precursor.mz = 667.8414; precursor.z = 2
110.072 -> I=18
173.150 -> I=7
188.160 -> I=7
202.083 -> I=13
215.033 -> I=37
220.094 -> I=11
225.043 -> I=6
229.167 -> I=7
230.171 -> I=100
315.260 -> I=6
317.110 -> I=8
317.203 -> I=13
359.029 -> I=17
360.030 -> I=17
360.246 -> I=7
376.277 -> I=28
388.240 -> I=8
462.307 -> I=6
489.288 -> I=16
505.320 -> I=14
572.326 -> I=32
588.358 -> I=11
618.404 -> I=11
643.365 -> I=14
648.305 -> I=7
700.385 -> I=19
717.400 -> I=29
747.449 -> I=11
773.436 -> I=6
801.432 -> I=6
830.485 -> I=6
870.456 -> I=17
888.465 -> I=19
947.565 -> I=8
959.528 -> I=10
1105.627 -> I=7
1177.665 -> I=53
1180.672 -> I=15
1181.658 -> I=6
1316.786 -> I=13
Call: [+229.1629]-IGGDAGTSLNSN, secure
Modifications: a TMT 6/10/11-plex tag on the N-terminus | Formula: C51[13C]4H92N15[15N]O22 | Error: +0.4 ppm | Bonds covered: 6 of 11 | Organism: Homo sapiens | Observed mass: 1333.668 Da | Peptide ends: one end was not made by the enzyme | Residues the ladder does not order: I1-D4, L9-N10, S11-N12
Annotated peaks: 202.083 [y2-18], 220.094 [y2], 230.171 [intact tag], 315.260 [a1], 317.110 [y3-17], 572.326 [b4], 643.365 [b5], 700.385 [b6], 773.436 [a7], 801.432 [b7], 870.456 [b8-18], 888.465 [b8]

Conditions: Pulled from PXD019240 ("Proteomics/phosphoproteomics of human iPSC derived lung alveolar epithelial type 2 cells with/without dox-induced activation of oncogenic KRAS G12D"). This one is from Homo sapiens. Recorded for this sample: strain: iPSC line with NKX2-1 GFP and SFTPC tdTomato reporters; material: iPSC-derived alveolar epithelial type 2 cells; genotype: doxycycline-inducible KRAS G12D in AAVS1; extract: whole proteome; tmt mix: doxycycline vs vehicle. Protease for the digest: trypsin. Measurements were performed with Q Exactive HF-X as the instrument. Fragments with a clear isotope pattern were recalculated as singly charged ions.